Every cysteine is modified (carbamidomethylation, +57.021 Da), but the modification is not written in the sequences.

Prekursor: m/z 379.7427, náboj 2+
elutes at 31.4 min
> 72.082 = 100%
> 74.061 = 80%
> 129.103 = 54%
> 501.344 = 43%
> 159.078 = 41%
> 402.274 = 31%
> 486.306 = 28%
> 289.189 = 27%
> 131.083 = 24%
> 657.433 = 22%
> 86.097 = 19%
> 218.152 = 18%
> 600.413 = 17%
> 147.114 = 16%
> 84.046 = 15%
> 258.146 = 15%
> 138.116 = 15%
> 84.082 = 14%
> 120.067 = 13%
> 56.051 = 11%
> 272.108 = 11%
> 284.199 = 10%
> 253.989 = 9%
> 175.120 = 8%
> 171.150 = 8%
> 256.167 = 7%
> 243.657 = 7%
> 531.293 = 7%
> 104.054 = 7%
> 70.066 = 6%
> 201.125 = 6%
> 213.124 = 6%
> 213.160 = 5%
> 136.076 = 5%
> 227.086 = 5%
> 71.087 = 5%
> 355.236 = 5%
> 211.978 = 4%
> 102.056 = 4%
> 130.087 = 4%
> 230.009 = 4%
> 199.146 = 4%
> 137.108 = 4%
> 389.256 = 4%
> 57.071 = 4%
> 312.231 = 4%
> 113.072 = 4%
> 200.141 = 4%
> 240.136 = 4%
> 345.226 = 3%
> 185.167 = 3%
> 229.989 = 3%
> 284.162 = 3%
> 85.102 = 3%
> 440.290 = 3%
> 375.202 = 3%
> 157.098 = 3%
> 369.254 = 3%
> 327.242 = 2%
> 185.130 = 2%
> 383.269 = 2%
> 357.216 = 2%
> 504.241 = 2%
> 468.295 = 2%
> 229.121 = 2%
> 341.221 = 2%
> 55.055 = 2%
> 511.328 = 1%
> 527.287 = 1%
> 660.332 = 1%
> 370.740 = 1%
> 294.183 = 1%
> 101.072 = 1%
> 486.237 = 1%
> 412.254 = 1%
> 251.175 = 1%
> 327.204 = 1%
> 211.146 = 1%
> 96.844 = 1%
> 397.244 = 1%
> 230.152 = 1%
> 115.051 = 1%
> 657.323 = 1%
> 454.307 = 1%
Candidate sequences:
1. TGVVLAAK (confident, 99%)
Mods: none
Chemical formula: C34H63N9O10
Intensity explained: 72%
Bonds covered: 7 of 7
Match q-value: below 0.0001
Measured neutral mass: 757.471 Da
Peak labels:
immonium V 72.082
a1 74.061
y1-H2O 129.103
y5 501.344
b2 159.078
y4 402.274
y3 289.189
a2 131.083
y7 657.433
immonium L/I 86.097
y2 218.152
y6 600.413
y1 147.114
b3 258.146
immonium K-NH3 84.082
int(VLA) 284.199
int(VV-CO) 171.150
int(GVV) 256.167
y2-NH3 201.125
int(VL) 213.160
int(VLAA) 355.236
y1-NH3 130.087
int(VV) 199.146
int(VVL) 312.231
y2-H2O 200.141
b3-H2O 240.136
int(VL-CO) 185.167
int(GV) 157.098
int(GVVL) 369.254
int(LA) 185.130
int(VVLA) 383.269
b4 357.216
precursor-H2O²⁺ 370.740
y5²⁺ 251.175
a3 230.152

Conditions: Digestion of the proteins employed trypsin. The instrument in this experiment was Q Exactive.